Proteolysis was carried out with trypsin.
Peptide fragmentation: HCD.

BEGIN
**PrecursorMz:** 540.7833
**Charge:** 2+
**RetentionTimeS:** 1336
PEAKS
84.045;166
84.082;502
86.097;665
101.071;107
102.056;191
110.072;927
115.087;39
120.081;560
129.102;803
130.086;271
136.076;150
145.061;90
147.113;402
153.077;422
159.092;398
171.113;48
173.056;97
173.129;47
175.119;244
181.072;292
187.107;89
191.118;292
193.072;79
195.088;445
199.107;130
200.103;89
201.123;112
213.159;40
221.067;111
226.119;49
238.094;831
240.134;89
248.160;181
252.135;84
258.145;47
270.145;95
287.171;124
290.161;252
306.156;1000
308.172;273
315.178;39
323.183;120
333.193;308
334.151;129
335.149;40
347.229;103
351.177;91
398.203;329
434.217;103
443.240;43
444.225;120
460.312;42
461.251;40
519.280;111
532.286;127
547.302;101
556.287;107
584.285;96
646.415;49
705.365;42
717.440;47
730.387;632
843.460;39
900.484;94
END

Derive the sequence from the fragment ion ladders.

Precursor (2+) at m/z 540.7833: neutral mass 1079.552 Da.

y series, read from the C-terminus, beginning at water plus a proton (19.018):
y1 147.113: +128.095 = K
y2 333.193: +186.080 = W
y3 461.251: +128.058 = Q
y4 532.286: +71.035 = A
y6 730.387: +198.101 = a gap consistent with P + T
y7 843.460: +113.073 = L/I
y8 900.484: +57.024 = G
Spacing between the final y ion and MH+: 180.08 = H with the terminal +43.01

b ladder, starting at 1.007 for a proton, read from the N-terminus:
b1 181.072: +180.065 = H with the terminal +43.01
b2 238.094: +57.022 = G
b3 351.177: +113.083 = L/I

So far the sequence reads [Carbamyl]-HGL<gap 198.101>AQWK, with masses in place of the unread parts. Mass does not tell L from I, so L stands for either.

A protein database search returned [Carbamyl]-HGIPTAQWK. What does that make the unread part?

- PT: calculated 198.100, observed 198.101
Its calculated mass is 1079.551 Da, and the precursor gives 1079.552.

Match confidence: almost certain, 99%
Marked peaks: 147.11 is y1; 333.19 is y2; 461.25 is y3; 532.29 is y4; 730.39 is y6; 843.46 is y7; 900.48 is y8; 181.07 is b1; 238.09 is b2; 351.18 is b3; 129.10 is y1-H2O; 130.09 is y1-NH3; 443.24 is y3-H2O; 444.23 is y3-NH3; 153.08 is a1; 323.18 is a3; 171.11 is int. GI; 199.11 is int. PT; 200.10 is int. AQ; 252.14 is int. PTA-H2O; 270.15 is int. PTA; 398.20 is int. PTAQ; 584.29 is int. PTAQW; 84.05 is immonium Q-NH3; 84.08 is immonium K-NH3; 86.10 is immonium L/I; 101.07 is immonium Q; 110.07 is immonium H; 159.09 is immonium W